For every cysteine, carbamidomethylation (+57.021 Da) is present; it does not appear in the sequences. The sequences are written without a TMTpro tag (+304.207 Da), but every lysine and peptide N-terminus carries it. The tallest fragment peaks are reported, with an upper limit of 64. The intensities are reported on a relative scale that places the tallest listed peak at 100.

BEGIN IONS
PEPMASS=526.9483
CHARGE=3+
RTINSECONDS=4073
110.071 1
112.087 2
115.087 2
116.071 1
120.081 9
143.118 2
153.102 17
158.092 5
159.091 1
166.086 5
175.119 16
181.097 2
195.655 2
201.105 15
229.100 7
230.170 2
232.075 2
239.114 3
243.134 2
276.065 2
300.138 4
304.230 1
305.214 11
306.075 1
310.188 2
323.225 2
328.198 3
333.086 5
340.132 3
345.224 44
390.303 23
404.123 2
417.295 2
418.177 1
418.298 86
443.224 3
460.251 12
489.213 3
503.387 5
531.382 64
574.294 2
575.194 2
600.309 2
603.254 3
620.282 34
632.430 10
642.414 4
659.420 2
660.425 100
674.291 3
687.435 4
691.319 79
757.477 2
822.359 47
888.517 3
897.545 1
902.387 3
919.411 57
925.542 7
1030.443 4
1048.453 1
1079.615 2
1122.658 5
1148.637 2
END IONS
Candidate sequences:
  IIEPMACDGLR - confident, 99%
PTMs: only the fixed ones | Molecular formula: C61[13C]7H116N16[15N]2O20S2 | Calculated monoisotopic mass: 1577.8230 Da | Mass error: +0.0 ppm | Matched intensity: 88% | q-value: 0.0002 | From protein: Plasma membrane calcium-transporting ATPase 3 (Atp2b3, Q64568) | Location: 634-644
Fragment assignments: 112.087 = imm R-NH3, 158.092 = y1-NH3, 175.119 = y1, 201.105 = internal PM-CO, 229.100 = internal PM, 232.075 = internal AC, 243.134 = internal IE, 276.065 = internal CD, 300.138 = internal PMA, 305.214 = whole tag, 328.198 = y3-NH3, 333.086 = internal CDG, 345.224 = y3, 390.303 = a1, 404.123 = internal ACDG, 418.298 = b1, 443.224 = y4-NH3, 460.251 = y4, 503.387 = a2, 531.382 = b2, 575.194 = internal PMACD, 603.254 = y5-NH3, 620.282 = y5, 632.430 = a3, 642.414 = b3-H2O, 660.425 = b3, 674.291 = y6-NH3, 691.319 = y6, 757.477 = b4, 822.359 = y7, 888.517 = b5, 902.387 = y8-NH3, 919.411 = y8, 1030.443 = y9-H2O, 1048.453 = y9

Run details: Sample species: Rattus norvegicus. Sample conditions: material: hippocampus; time: young adult (8 weeks old at start); tmt mix: ethanol gavage and water gavage rats; fraction: 24. Peptides were produced with trypsin as the protease. Analysis was carried out on Q Exactive HF.